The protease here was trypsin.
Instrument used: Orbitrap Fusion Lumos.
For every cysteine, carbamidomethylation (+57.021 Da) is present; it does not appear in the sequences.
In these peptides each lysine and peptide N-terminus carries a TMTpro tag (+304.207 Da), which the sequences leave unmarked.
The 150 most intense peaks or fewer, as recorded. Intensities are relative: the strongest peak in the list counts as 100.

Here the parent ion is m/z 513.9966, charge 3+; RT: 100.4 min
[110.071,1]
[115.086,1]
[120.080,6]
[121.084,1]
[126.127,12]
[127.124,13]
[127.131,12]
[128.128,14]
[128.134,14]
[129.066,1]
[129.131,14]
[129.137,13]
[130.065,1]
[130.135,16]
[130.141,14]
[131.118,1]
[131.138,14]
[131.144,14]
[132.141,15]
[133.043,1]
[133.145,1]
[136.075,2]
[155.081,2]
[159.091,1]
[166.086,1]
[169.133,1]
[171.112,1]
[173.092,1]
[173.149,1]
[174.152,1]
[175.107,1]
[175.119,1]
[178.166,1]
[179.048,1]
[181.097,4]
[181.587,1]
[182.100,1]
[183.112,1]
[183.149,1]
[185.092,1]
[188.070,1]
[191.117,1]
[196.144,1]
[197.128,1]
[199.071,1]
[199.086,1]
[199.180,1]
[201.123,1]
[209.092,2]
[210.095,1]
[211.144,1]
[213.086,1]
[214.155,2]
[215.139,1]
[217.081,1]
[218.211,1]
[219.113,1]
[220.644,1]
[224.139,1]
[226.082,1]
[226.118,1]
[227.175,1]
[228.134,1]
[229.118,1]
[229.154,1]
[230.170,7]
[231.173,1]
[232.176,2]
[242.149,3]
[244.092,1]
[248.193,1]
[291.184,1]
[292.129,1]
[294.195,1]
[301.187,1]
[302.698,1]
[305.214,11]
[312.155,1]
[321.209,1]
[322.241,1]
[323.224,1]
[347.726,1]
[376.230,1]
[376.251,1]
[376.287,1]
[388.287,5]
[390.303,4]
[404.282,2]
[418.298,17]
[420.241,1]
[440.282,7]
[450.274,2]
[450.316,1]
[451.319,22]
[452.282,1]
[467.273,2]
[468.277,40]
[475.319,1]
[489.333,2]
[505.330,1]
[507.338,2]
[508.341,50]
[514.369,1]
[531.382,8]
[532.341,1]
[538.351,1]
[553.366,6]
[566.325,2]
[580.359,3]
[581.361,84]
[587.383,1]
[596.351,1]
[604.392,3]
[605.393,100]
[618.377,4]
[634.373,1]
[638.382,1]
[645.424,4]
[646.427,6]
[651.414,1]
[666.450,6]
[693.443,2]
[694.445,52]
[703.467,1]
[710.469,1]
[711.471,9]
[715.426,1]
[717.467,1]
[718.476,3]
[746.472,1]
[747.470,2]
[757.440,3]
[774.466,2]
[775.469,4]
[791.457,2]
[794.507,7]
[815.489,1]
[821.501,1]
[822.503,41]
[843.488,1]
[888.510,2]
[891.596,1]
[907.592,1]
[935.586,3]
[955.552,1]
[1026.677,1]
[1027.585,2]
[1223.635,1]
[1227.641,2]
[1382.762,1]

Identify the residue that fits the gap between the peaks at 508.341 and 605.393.
Gap of 97.052 observed, consistent with residue mass 97.053 for proline (P).

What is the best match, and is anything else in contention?
- YLLQLPGK 0.99

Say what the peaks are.
605.39 y(3), 581.36 b(2), 694.45 b(3), 508.34 y(2), 822.50 b(4), 468.28 b(1), 451.32 y(1), 130.14 reporter, 132.14 reporter, 128.13 reporter, 130.14 reporter, 129.13 reporter, 131.14 reporter, 131.14 reporter, 128.13 reporter, 127.12 reporter, 129.14 reporter, 127.13 reporter, 126.13 reporter, 305.21 intact tag, 440.28 a(1), 794.51 a(4), 553.37 a(2), 666.45 a(3), 718.48 y(4), 242.15 int(LQ), 935.59 b(5), 136.08 immonium Y, 155.08 int(PG), 214.16 int(LQ-CO), 907.59 a(5), 587.38 y(3)-H2O, 183.15 int(LP-CO), 227.18 int(LL), 199.18 int(LL-CO), 211.14 int(LP), 133.15 reporter

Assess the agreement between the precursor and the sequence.
Error -0.1 ppm vs. calculated m/z 513.9967.